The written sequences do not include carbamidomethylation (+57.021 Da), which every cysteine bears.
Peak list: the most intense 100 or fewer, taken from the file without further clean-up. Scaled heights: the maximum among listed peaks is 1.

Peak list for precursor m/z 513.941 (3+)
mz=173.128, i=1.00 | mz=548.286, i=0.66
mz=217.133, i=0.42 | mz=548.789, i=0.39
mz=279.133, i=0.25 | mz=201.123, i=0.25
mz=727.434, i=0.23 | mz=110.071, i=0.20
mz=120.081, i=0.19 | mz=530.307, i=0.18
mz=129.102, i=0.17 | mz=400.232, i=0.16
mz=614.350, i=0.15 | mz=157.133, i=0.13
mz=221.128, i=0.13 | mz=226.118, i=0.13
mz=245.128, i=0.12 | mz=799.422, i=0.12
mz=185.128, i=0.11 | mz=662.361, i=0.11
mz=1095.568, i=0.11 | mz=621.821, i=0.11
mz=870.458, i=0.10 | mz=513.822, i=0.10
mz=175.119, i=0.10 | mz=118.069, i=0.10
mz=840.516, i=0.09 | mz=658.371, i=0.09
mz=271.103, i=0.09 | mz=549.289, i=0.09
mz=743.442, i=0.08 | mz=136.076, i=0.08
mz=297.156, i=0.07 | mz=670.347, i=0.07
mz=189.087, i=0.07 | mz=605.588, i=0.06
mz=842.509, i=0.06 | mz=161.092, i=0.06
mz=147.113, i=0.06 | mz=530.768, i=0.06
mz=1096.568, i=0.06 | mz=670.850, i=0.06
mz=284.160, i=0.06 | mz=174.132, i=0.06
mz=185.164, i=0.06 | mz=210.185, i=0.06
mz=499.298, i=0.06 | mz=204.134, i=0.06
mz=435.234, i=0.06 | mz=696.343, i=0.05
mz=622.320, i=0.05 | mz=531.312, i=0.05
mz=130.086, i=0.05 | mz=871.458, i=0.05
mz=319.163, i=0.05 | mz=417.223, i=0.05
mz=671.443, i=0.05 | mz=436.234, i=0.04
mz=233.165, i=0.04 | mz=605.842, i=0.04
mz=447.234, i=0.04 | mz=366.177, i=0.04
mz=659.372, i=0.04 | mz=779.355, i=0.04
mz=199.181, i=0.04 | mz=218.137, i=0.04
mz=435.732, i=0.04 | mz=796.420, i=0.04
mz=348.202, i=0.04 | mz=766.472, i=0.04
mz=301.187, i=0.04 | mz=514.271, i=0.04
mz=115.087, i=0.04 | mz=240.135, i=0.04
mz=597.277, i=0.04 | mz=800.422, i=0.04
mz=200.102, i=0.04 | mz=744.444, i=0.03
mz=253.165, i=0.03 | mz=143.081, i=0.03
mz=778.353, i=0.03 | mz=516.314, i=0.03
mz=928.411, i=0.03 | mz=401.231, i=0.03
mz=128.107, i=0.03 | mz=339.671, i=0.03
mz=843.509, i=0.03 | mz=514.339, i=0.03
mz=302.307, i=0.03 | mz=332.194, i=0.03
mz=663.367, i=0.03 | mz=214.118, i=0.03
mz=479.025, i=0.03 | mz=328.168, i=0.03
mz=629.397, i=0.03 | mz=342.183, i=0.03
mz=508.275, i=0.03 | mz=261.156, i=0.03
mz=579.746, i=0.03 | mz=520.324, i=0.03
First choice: SLPFPQAHYVPQR - almost certain, 99%
Monoisotopic mass: 1538.7994 Da
Bonds covered: 9 of 12
Protein's organism: Phaffia rhodozyma
Order taken from the database: S1-L2, P5-Q6, P11-Q12
Ion assignments:
| m/z | ion |
|---|---|
| 110.071 | Imm-H |
| 120.081 | Imm-F |
| 136.076 | Imm-Y |
| 173.128 | a_2 |
| 174.132 | a_2 13C |
| 175.119 | y_1 |
| 201.123 | b_2 |
| 297.156 | int. PQA |
| 342.183 | int. PFP |
| 400.232 | y_3 |
| 401.231 | y_3 13C |
| 447.234 | y_11+++ |
| 499.298 | y_4 |
| 548.286 | y_9++ |
| 548.789 | y_9++ 13C |
| 549.289 | y_9++ 13C2 |
| 597.277 | int. PQAHY |
| 621.821 | y_10++ |
| 622.320 | y_10++ 13C |
| 662.361 | y_5 |
| 663.367 | y_5 13C |
| 696.343 | int. PQAHYV |
| 799.422 | y_6 |
| 800.422 | y_6 13C |
| 870.458 | y_7 |
| 871.458 | y_7 13C |
| 1095.568 | y_9 |
| 1096.568 | y_9 13C |

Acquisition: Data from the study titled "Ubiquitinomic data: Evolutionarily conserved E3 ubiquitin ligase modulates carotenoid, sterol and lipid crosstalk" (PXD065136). Sample: Phaffia rhodozyma. Sample conditions: strain: CBS 6938; genotype: wild type; material: cells; time: 12 h culture; extract: K-ε-GG ubiquitin remnant peptide enrichment. The peptides result from digestion with trypsin. Fragmentation: HCD; instrument: Q Exactive HF-X.